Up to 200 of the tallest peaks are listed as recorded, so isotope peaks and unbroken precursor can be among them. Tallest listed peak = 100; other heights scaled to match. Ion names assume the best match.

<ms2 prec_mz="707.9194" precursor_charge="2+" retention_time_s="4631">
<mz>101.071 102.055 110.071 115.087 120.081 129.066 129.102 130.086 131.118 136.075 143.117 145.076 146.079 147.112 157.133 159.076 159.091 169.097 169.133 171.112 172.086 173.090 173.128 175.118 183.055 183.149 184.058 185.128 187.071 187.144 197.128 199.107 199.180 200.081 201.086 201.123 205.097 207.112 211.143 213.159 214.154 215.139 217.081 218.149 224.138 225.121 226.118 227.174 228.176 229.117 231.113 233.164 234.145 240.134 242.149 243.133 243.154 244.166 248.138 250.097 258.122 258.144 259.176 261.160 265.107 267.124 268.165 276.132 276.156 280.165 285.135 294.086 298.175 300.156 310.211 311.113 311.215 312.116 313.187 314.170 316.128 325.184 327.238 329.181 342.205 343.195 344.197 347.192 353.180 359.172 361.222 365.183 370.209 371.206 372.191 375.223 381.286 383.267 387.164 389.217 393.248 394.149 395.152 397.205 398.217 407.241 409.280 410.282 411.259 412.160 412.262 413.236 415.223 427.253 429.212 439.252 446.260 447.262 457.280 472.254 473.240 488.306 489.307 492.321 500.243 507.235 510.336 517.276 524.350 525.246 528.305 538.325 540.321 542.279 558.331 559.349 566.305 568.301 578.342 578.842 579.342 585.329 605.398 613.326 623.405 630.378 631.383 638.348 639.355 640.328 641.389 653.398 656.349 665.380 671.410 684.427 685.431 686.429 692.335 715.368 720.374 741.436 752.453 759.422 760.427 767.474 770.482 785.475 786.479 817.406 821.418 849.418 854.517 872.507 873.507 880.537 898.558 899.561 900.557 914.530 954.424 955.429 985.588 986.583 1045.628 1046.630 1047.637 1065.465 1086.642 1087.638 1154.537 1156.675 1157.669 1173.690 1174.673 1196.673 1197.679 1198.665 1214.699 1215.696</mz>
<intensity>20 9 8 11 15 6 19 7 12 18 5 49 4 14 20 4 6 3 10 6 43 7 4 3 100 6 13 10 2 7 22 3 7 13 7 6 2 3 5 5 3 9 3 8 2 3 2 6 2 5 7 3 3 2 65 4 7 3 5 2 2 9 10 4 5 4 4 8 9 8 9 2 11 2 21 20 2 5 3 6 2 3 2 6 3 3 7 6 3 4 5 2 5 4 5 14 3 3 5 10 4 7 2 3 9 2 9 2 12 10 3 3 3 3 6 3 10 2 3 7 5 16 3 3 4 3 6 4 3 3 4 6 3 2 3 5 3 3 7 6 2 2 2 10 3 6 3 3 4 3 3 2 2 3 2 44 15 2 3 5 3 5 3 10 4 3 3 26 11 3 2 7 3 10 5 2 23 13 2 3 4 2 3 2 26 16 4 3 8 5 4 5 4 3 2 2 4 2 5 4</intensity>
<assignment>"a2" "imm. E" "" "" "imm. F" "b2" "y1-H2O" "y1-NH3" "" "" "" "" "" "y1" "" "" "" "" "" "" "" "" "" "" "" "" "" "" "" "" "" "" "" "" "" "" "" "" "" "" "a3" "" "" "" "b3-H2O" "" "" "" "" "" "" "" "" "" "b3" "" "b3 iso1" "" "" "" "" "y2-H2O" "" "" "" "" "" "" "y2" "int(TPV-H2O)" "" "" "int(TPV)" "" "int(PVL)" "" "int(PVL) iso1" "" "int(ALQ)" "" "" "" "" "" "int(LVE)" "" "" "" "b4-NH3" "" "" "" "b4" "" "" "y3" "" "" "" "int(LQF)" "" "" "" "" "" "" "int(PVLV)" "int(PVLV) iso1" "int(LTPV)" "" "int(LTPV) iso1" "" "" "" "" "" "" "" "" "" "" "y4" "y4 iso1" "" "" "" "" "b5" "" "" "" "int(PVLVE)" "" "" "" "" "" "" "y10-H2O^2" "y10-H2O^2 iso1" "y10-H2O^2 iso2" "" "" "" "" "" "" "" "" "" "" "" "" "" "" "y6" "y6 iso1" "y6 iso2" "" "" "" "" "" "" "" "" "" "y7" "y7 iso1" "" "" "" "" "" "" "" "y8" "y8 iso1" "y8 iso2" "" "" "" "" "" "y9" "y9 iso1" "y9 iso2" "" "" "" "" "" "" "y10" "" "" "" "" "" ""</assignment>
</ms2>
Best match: GALQFLTPVLVEK
Confidence in the match: very strong
Mods: none; Calculated mass: 1413.8232 Da; Precursor mass error: +0.8 ppm; Matched intensity: 36%; Backbone bonds with an ion: 10 of 12; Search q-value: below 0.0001; Source protein: Importin subunit beta (Fs(2)Ket, O18388); Organism: Drosophila melanogaster; Residues the ladder does not order: G1-A2, P8-V9

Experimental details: Sample from Drosophila melanogaster. Digestion protease: trypsin. Instrument used: Q Exactive. Fragmentation used: HCD.